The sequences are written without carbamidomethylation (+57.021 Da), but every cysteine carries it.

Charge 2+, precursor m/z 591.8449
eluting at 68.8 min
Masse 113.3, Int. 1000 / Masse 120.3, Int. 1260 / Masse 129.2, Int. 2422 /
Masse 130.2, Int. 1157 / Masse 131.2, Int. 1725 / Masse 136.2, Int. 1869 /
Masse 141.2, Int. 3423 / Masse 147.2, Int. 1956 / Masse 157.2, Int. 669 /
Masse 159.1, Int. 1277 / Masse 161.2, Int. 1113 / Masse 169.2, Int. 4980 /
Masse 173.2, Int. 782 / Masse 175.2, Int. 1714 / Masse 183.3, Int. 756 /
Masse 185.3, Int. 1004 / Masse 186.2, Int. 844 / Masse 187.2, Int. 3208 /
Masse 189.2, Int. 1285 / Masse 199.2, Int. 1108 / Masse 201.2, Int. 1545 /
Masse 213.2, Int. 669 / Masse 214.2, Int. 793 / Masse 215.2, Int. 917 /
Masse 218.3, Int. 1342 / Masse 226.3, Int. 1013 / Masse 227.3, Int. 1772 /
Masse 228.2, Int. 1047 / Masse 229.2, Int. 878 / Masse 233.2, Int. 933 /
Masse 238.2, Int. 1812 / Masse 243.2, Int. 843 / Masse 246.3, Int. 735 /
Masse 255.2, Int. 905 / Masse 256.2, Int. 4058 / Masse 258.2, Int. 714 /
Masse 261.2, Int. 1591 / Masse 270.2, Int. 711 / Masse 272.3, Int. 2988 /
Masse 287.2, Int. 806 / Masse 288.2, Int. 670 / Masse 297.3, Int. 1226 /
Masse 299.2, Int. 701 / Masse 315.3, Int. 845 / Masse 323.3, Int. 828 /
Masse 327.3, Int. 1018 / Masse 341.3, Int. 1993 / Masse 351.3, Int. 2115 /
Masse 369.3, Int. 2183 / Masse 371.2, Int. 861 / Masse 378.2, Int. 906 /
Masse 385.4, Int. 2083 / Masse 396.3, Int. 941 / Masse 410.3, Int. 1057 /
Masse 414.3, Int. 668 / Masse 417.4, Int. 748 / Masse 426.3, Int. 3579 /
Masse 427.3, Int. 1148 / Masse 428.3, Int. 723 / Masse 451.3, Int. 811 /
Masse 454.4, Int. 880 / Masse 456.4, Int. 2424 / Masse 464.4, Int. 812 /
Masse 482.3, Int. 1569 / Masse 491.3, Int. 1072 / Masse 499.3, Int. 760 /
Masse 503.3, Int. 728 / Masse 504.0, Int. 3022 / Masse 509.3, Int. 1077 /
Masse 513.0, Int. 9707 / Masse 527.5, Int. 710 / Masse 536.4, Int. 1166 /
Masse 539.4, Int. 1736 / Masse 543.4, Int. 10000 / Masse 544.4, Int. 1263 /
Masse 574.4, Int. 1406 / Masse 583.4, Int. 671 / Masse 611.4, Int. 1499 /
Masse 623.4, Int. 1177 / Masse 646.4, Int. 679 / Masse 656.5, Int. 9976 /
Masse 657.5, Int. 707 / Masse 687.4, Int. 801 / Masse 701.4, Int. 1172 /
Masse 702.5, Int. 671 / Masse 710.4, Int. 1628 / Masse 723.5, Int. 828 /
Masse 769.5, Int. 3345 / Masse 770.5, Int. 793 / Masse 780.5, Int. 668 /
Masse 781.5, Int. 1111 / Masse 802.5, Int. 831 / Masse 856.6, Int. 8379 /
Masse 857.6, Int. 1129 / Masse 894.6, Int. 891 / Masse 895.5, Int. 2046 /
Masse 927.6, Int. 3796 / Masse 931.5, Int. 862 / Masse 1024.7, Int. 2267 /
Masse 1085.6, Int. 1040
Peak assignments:
y1 +R	175.2
y2 +P	272.3
y3 +I	385.4
y4 +A	456.4
y5 +S	543.4
y6 +L	656.5
y7 +I	769.5
y8 +S	856.6
y9 +A	927.6
y9 2+	464.4
y10 +P	1024.7
y10 2+	513.0
b2 +SA	159.1
b3 +P	256.2
b4 +A	327.3
b5 +S	414.3
b6 +I	527.5
y1-H2O	157.2
y2-NH3	255.2
y10-H2O 2+	504.0
b3-H2O	238.2
b5-H2O	396.3
b6-H2O	509.3
b9-H2O	780.5
a2	131.2
a4	299.2
a6	499.3
y5 isotope	544.4
y6 isotope	657.5
y8 isotope	857.6
Shortlist:
  SAPASILSAIPR (confidence 0.99)
Calculated monoisotopic mass: 1181.6768 Da
Precursor error: -1.3 ppm
Share of listed intensity explained: 47%
Bond coverage: 10 of 11
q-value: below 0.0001
Neutral mass: 1181.675 Da

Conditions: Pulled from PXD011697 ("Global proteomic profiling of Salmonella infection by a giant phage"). Sample details: organism: Salmonella enterica serovar Typhimurium; material: cells; medium: M9CA medium with glucose. Enzymatic digestion was performed using trypsin. Tandem mass spectra were obtained on Orbitrap Fusion Lumos. MS2 resolution: low (0.5 m/z tolerance).